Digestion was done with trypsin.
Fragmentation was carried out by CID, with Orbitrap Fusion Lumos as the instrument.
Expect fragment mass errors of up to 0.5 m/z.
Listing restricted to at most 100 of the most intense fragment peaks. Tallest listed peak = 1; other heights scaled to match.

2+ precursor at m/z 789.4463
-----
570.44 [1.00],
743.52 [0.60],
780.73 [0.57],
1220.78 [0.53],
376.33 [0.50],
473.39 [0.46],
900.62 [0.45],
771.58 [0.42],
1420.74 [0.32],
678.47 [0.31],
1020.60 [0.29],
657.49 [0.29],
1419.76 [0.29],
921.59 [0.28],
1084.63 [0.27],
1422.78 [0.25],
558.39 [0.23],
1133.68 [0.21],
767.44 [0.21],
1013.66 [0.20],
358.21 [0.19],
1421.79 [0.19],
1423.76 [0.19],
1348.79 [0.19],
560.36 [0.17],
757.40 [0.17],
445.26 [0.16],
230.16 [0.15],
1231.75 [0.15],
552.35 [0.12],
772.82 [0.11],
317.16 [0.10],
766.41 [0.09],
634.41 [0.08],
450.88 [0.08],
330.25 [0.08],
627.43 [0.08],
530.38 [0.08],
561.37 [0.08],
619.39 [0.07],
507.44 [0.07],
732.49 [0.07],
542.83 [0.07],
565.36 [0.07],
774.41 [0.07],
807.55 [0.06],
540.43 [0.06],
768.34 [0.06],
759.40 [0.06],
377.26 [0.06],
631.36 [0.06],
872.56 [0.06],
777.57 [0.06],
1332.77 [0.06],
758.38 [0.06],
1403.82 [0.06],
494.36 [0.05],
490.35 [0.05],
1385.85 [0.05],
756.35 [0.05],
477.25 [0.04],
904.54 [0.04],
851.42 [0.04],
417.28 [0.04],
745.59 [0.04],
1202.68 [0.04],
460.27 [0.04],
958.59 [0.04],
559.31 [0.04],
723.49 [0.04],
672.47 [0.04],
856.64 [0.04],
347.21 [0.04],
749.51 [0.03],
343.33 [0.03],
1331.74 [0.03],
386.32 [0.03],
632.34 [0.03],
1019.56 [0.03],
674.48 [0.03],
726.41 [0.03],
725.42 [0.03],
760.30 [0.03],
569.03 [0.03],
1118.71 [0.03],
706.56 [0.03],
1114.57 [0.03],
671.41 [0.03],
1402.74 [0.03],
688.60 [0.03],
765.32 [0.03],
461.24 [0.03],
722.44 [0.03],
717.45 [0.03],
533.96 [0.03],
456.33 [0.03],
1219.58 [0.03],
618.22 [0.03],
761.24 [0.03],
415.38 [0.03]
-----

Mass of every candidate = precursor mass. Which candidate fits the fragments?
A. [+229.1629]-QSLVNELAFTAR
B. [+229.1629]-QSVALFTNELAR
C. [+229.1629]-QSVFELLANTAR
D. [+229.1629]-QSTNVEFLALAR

A fits best. The b and y ion matches total 21 for A, 7 for B, 10 for C and 9 for D.

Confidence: secure, 99%
Fragment ions: 330.25 is y3-NH3 or a1 | 347.21 is y3 | 358.21 is b1 | 417.28 is a2 | 445.26 is b2 | 477.25 is y4-NH3 | 494.36 is y4 | 530.38 is a3 | 540.43 is b3-H2O | 558.39 is b3 | 559.31 is b3 iso1 | 565.36 is y5 | 657.49 is b4 | 678.47 is y6 | 743.52 is a5 | 771.58 is b5 | 780.73 is prec-H2O^2 | 807.55 is y7 | 872.56 is a6 | 900.62 is b6 | 904.54 is y8-NH3 | 921.59 is y8 | 1013.66 is b7 | 1020.60 is y9 | 1084.63 is b8 | 1133.68 is y10 | 1202.68 is y11-H2O | 1220.78 is y11 | 1231.75 is b9 | 1332.77 is b10 | 1385.85 is b11-H2O | 1403.82 is b11